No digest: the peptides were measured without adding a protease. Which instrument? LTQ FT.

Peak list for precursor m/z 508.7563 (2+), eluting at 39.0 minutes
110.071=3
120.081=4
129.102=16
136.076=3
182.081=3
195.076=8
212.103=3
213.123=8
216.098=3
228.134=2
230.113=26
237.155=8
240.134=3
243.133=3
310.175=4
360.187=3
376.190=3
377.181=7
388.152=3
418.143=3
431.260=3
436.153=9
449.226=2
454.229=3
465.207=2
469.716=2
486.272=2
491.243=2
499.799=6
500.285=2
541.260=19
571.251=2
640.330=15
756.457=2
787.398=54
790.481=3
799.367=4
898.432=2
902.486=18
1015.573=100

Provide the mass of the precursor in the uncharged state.
1015.498 Da, the result of (m/z minus 1.00728) times 2.

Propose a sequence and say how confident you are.
TQFVSGSKY (near certain, 99%)

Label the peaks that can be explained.
182.081 is y1 | 310.175 is y2 | 454.229 is y4 | 541.260 is y5 | 640.330 is y6 | 787.398 is y7 | 230.113 is b2 | 377.181 is b3 | 898.432 is y8-NH3 | 449.226 is y8-H2O^2+ | 212.103 is b2-H2O | 360.187 is int(SGSK) | 120.081 is Imm-F | 136.076 is Imm-Y

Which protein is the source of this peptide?
Activating transcription factor 7-interacting protein 1 (ATF7IP, Q6VMQ6), residues 1231 to 1239.

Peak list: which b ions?
b2 and b3.

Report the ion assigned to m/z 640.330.
The peak at m/z 640.330 is y6: the last 6 residues (VSGSKY), charge 1+.

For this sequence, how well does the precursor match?
We calculate m/z 508.7560, so the error is +0.6 ppm.